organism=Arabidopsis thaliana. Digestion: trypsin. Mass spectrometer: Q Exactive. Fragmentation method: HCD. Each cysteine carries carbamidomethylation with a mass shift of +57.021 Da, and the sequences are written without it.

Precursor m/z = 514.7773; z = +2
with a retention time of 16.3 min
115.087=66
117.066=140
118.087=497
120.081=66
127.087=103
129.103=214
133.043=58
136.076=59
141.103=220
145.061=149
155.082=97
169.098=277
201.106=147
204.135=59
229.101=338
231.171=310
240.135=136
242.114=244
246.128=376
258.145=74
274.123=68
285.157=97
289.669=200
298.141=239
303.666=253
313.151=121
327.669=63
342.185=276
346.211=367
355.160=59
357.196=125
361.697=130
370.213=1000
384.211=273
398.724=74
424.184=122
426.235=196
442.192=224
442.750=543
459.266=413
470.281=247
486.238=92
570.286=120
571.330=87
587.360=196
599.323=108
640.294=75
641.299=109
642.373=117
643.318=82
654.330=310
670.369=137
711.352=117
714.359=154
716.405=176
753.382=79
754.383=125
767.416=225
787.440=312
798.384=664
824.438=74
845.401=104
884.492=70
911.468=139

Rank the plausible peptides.
SGPAEKPMIV
Assignment confidence: almost certain
Other possibilities: nothing close

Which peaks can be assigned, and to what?
m/z 118.09: y1+
m/z 231.17: y2+
m/z 459.27: y4+
m/z 587.36: y5+
m/z 716.41: y6+
m/z 787.44: y7+
m/z 884.49: y8+
m/z 442.75: y8++
m/z 145.06: b2+
m/z 242.11: b3+
m/z 313.15: b4+
m/z 442.19: b5+
m/z 570.29: b6+
m/z 798.38: b8+
m/z 911.47: b9+
m/z 424.18: b5-H2O+
m/z 117.07: a2+
m/z 285.16: a4+
m/z 298.14: int PAE
m/z 342.19: int PMI
m/z 355.16: int GPAE
m/z 357.20: int KPM
m/z 426.24: int PAEK
m/z 470.28: int KPMI
m/z 486.24: int EKPM
m/z 654.33: int PAEKPM

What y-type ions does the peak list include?
y1, y2, y4, y5, y6, y7 and y8.

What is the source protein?
Heat shock 70 kDa protein 3 (HSP70-3, O65719), residues 99 to 108.